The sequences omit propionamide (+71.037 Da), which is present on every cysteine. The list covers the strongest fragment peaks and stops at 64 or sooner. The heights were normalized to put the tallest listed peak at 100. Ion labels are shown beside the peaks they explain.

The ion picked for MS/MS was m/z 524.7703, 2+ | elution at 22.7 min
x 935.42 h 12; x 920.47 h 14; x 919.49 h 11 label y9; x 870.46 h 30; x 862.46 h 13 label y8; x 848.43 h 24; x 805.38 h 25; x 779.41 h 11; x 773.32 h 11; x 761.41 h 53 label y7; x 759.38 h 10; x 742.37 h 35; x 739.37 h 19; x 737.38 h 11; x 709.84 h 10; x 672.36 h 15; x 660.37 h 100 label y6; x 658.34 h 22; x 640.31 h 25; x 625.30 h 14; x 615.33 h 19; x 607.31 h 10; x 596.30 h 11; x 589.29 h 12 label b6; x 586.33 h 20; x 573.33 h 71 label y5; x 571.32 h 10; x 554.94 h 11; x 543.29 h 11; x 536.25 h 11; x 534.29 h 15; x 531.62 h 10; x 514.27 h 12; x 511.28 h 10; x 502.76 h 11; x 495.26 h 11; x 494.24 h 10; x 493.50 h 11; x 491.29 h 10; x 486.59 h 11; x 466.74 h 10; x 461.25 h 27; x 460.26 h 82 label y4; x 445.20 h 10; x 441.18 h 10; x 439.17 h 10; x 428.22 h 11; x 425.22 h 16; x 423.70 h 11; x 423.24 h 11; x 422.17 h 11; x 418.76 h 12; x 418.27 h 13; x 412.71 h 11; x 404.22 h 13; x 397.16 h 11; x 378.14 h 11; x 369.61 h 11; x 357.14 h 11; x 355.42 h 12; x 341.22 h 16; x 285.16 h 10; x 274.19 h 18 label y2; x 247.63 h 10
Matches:
  EGTTSLGEVR	99%
PTMs: none | Calculated monoisotopic mass: 1047.5197 Da | Precursor error: +6.1 ppm | Species: Homo sapiens | Neutral mass: 1047.526 Da

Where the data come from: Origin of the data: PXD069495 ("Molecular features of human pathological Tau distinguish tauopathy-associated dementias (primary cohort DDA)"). Species: Homo sapiens. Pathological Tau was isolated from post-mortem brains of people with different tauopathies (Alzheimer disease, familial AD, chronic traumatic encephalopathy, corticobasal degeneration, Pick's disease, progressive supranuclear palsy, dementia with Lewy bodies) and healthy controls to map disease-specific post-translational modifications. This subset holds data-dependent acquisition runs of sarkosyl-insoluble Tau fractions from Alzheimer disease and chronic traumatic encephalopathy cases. Sample details: material: cerebral cortex; clinical group: Alzheimer disease; extract: sarkosyl-insoluble fraction. The digest was prepared with trypsin. Mass spectrometer: timsTOF Pro.